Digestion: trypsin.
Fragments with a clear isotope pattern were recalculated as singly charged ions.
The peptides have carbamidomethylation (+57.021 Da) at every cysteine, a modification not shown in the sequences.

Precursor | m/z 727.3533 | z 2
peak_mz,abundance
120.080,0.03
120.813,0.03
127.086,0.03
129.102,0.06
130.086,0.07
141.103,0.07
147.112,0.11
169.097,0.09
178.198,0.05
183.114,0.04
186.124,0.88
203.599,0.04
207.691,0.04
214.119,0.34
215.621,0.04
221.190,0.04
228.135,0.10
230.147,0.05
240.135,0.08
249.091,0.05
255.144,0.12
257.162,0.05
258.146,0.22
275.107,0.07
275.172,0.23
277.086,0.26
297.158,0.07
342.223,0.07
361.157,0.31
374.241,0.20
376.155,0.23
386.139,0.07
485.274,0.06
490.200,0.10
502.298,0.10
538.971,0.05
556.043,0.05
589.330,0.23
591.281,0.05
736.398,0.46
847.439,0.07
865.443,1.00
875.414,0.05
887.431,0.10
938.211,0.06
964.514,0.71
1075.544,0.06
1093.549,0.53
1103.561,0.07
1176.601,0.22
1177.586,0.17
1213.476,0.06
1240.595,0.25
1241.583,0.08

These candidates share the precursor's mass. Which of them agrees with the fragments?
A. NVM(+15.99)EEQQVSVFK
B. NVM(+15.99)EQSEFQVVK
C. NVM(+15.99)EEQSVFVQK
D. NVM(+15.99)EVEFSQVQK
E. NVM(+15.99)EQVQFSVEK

NVM(+15.99)EVEFSQVQK, option D. Matching b and y ions: 7 for A, 7 for B, 9 for C, 13 for D and 7 for E.

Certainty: 0.99
Assignments:
865.443: y7
186.124: a2
964.514: y8
1093.549: y9
736.398: y6
214.119: b2
361.157: b3
277.086: int(M(+15.99)E)
1240.595: y10
589.330: y5
275.172: y2
376.155: int(VM(+15.99)E)
258.146: y2-NH3
374.241: y3
147.112: y1
502.298: y4
228.135: int(QV)
490.200: b4
847.439: y7-H2O
130.086: y1-NH3
297.158: b3-CH4SO
1075.544: y9-H2O
129.102: y1-H2O
485.274: y4-NH3
257.162: y2-H2O
249.091: int(M(+15.99)E-CO)
120.080: imm. F